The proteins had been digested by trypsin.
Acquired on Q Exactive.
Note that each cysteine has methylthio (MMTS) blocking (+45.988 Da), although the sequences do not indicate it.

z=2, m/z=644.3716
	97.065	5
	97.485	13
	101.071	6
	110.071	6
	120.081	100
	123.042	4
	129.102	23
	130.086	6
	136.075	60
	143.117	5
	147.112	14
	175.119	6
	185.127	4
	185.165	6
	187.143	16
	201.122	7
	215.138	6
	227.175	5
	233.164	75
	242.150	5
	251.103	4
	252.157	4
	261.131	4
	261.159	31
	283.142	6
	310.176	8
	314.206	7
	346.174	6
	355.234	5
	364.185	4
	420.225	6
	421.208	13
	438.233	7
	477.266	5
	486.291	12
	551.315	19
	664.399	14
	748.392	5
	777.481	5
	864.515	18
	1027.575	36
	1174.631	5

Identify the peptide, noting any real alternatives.
LFYSLLLQYK, 0.99

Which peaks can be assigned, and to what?
101.071 [immonium Q], 120.081 [immonium F], 129.102 [y1-H2O], 130.086 [y1-NH3], 136.075 [immonium Y], 147.112 [y1], 201.122 [int(SL)], 227.175 [int(LL)], 233.164 [a2], 242.150 [int(LQ)], 251.103 [int(YS)], 261.159 [b2], 310.176 [y2], 314.206 [int(SLL)], 346.174 [int(YSL-H2O)], 355.234 [int(LLQ)], 364.185 [int(YSL)], 420.225 [y3-H2O], 421.208 [y3-NH3], 438.233 [y3], 477.266 [int(YSLL)], 551.315 [y4], 664.399 [y5], 777.481 [y6], 864.515 [y7], 1027.575 [y8], 1174.631 [y9]